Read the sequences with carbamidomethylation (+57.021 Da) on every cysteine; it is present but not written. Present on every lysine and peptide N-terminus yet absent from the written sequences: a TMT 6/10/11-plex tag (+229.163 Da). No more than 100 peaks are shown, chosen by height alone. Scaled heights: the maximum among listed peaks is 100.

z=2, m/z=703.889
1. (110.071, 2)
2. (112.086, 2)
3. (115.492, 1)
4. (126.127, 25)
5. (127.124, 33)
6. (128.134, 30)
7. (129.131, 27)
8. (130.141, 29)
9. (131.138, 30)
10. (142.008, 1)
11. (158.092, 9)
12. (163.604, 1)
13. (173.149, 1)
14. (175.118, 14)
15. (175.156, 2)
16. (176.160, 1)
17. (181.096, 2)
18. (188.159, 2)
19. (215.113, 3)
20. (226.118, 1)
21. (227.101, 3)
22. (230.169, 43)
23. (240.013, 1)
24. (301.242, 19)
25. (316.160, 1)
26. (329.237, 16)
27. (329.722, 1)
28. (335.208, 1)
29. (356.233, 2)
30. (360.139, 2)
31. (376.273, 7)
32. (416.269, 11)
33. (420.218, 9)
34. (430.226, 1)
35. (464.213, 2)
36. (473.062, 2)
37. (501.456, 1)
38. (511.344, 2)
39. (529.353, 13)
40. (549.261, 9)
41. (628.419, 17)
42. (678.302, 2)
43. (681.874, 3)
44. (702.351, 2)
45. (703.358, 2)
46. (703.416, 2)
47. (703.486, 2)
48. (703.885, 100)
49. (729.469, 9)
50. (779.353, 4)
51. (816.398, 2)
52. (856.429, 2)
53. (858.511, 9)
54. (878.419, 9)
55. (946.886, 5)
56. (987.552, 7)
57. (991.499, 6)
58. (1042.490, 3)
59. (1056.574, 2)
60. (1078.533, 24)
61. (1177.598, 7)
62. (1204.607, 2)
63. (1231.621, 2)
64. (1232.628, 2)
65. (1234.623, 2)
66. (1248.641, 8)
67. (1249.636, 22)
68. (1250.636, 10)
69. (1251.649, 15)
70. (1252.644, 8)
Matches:
#1 VSIVTEESTGR	99%
Monoisotopic mass: 1405.7616 Da | Share of listed intensity explained: 79% | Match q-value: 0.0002 | Measured neutral mass: 1405.763 Da
Assignments:
112.086 imm. R-NH3
126.127 reporter ion
127.124 reporter ion
128.134 reporter ion
129.131 reporter ion
130.141 reporter ion
131.138 reporter ion
158.092 y1-NH3+
175.118 y1+
215.113 y2-NH3+
230.169 tag ion
301.242 a1+
316.160 y3-NH3+
329.237 b1+
360.139 TEE internal
416.269 b2+
420.218 y4+
511.344 b3-H2O+
529.353 b3+
549.261 y5+
628.419 b4+
678.302 y6+
703.885 parent++
729.469 b5+
779.353 y7+
858.511 b6+
878.419 y8+
987.552 b7+
991.499 y9+
1056.574 b8-H2O+
1078.533 y10+

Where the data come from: The sample derives from Chlamydomonas reinhardtii. Digested with trypsin. Fragmentation mode: HCD.